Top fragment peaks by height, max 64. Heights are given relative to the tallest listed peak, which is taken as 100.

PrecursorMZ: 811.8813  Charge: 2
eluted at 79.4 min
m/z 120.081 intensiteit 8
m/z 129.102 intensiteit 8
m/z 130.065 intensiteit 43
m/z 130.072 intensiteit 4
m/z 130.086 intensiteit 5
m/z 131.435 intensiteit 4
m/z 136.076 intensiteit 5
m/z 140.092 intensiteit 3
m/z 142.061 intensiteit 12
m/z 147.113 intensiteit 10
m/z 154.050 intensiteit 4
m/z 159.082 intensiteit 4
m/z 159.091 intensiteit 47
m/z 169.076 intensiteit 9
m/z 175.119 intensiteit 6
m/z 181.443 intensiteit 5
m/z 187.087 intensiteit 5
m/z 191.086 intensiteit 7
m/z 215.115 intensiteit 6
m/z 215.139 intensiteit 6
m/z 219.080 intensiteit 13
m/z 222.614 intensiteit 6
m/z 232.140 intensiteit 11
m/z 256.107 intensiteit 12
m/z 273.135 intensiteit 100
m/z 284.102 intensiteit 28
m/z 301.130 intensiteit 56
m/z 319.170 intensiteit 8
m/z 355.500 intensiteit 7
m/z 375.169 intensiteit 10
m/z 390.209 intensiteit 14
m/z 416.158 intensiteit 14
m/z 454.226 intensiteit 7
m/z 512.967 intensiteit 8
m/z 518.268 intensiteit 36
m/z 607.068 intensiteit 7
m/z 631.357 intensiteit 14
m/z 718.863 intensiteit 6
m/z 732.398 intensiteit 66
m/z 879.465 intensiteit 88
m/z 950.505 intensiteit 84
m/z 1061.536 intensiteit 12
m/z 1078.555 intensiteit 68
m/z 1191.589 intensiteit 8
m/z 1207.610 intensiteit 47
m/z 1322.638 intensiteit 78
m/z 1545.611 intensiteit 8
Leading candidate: NWDEQAFTIQASGR, probability 0.99
Chemical formula: C70H103N21O24 | Cleavages seen: 12 of 13 | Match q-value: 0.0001 | Observed mass: 1621.748 Da
Assignments:
m/z 120.081 intensiteit 8 imm(F)
m/z 129.102 intensiteit 8 ?
m/z 130.065 intensiteit 43 ?
m/z 130.072 intensiteit 4 ?
m/z 130.086 intensiteit 5 ?
m/z 131.435 intensiteit 4 ?
m/z 136.076 intensiteit 5 ?
m/z 140.092 intensiteit 3 ?
m/z 142.061 intensiteit 12 ?
m/z 147.113 intensiteit 10 ?
m/z 154.050 intensiteit 4 ?
m/z 159.082 intensiteit 4 ?
m/z 159.091 intensiteit 47 imm(W)
m/z 169.076 intensiteit 9 ?
m/z 175.119 intensiteit 6 y1
m/z 181.443 intensiteit 5 ?
m/z 187.087 intensiteit 5 ?
m/z 191.086 intensiteit 7 ?
m/z 215.115 intensiteit 6 y2-NH3
m/z 215.139 intensiteit 6 int(TI)
m/z 219.080 intensiteit 13 ?
m/z 222.614 intensiteit 6 ?
m/z 232.140 intensiteit 11 y2
m/z 256.107 intensiteit 12 ?
m/z 273.135 intensiteit 100 a2
m/z 284.102 intensiteit 28 b2-NH3
m/z 301.130 intensiteit 56 b2
m/z 319.170 intensiteit 8 y3
m/z 355.500 intensiteit 7 ?
m/z 375.169 intensiteit 10 ?
m/z 390.209 intensiteit 14 y4
m/z 416.158 intensiteit 14 b3
m/z 454.226 intensiteit 7 ?
m/z 512.967 intensiteit 8 ?
m/z 518.268 intensiteit 36 y5
m/z 607.068 intensiteit 7 ?
m/z 631.357 intensiteit 14 y6
m/z 718.863 intensiteit 6 ?
m/z 732.398 intensiteit 66 y7
m/z 879.465 intensiteit 88 y8
m/z 950.505 intensiteit 84 y9
m/z 1061.536 intensiteit 12 y10-NH3
m/z 1078.555 intensiteit 68 y10
m/z 1191.589 intensiteit 8 ?
m/z 1207.610 intensiteit 47 y11
m/z 1322.638 intensiteit 78 y12
m/z 1545.611 intensiteit 8 ?

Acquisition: Experimental condition: organism: Helicobacter pylori. The digesting enzyme was trypsin.